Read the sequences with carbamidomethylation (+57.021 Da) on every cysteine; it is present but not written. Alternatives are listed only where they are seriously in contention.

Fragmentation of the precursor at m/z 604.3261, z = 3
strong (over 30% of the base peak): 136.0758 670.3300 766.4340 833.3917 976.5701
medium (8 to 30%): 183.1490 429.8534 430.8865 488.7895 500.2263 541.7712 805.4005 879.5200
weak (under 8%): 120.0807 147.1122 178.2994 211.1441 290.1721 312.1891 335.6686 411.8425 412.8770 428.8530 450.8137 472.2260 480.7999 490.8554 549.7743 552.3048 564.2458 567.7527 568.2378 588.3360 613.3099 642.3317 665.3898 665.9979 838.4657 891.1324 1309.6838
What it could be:
1) HNNHMAKVLTLELYK (0.90)
Chemical formula: C81H131N23O22S; Mass error: +0.3 ppm; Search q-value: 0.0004; Organism: Homo sapiens; Observed mass: 1809.956 Da; Order taken from the database: H1-K7, E12-Y14
Fragment ions: 147.1122 -> y1; 552.3048 -> y4; 665.3898 -> y5; 766.4340 -> y6; 879.5200 -> y7; 833.3917 -> b7; 480.7999 -> y8-H2O^2; 136.0758 -> Y immonium

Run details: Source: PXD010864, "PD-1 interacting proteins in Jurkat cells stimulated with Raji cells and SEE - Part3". Sample organism: Homo sapiens. Sample conditions: strain: Jurkat T cells with Raji B cells; material: cell lysate; extract: Strep-Tactin affinity purification of PD-1 complexes. The protease used was trypsin. The instrument used was Orbitrap Fusion Lumos. Charge deconvolution was applied to those fragments whose charge was readable.